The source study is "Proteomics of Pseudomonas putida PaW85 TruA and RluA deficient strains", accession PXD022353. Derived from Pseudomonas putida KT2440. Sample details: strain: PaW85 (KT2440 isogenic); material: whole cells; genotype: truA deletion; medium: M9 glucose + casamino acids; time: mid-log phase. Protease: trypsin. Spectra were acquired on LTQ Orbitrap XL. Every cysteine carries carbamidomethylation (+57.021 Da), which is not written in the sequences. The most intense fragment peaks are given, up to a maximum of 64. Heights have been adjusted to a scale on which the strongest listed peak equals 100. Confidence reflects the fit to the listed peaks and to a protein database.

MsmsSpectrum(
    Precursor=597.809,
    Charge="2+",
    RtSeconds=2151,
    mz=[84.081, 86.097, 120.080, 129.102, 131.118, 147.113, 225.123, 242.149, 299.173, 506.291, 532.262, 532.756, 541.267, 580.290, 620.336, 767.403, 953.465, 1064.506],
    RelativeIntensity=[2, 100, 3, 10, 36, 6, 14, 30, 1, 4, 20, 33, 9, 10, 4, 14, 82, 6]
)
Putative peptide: IQGEFNSSGKK [near certain, 99%]
Monoisotopic mass: 1193.6041 Da
Share of listed intensity explained: 88%
Organism: Pseudomonas putida
Order not fixed by the main ion series: S7-K10
Peak labels:
  84.08 imm(K-NH3)
  86.10 imm(L/I)
  120.08 imm(F)
  129.10 y1-H2O
  147.11 y1
  225.12 b2-NH3
  242.15 b2
  299.17 b3
  506.29 y5
  532.26 y10-H2O^2
  532.76 y10-NH3^2
  541.27 y10^2
  620.34 y6
  767.40 y7
  953.47 y9
  1064.51 y10-NH3